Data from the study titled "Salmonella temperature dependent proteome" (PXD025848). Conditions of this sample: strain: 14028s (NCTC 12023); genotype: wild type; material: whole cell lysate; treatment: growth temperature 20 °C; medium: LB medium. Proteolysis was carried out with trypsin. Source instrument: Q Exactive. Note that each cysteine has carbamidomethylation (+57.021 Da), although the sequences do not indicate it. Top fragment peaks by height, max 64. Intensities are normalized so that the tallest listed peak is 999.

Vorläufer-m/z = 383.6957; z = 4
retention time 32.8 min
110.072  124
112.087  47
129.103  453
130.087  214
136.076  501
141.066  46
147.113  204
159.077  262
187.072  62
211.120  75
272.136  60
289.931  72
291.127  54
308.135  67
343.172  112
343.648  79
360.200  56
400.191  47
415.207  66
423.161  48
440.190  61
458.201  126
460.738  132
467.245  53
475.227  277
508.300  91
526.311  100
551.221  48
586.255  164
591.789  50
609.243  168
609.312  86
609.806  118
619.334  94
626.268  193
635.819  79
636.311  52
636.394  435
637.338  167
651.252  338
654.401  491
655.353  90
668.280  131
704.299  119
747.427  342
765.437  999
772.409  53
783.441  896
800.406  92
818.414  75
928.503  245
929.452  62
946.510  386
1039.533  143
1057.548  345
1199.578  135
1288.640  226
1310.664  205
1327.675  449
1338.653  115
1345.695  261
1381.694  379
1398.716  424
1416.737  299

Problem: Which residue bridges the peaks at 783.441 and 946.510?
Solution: For a gap of 163.069, the match is tyrosine (Y), with residue mass 163.063.

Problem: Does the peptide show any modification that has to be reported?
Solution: No, nothing to report.

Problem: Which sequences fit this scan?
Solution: DARDQYEIRTHK
Certainty: very high, 99%
Other contenders: none found

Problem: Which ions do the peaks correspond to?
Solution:
* 110.07 = H immonium
* 112.09 = R-NH3 immonium
* 129.10 = y_1-H2O
* 130.09 = y_1-NH3
* 136.08 = Y immonium
* 147.11 = y_1
* 159.08 = a_2
* 187.07 = b_2
* 272.14 = int. RD
* 343.17 = b_3
* 400.19 = int. RDQ
* 440.19 = b_4-H2O
* 458.20 = b_4
* 508.30 = int. IRTH
* 586.26 = b_5
* 636.39 = y_5-H2O
* 654.40 = y_5
* 765.44 = y_6-H2O
* 783.44 = y_6
* 928.50 = y_7-H2O
* 946.51 = y_7
* 1057.55 = y_8-NH3
* 1327.68 = y_10-H2O
* 1345.70 = y_10
* 1398.72 = y_11-H2O
* 1416.74 = y_11

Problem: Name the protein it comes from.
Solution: Small ribosomal subunit protein uS10 (rpsJ, P67904, Salmonella typhimurium), residues 60 to 71 (not unique: other genes encoding it, 2).

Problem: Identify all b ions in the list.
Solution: b2, b3, b4 and b5.

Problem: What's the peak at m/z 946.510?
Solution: m/z 946.510 is assigned as y_7, that is, the last 7 residues (YEIRTHK), charge 1+.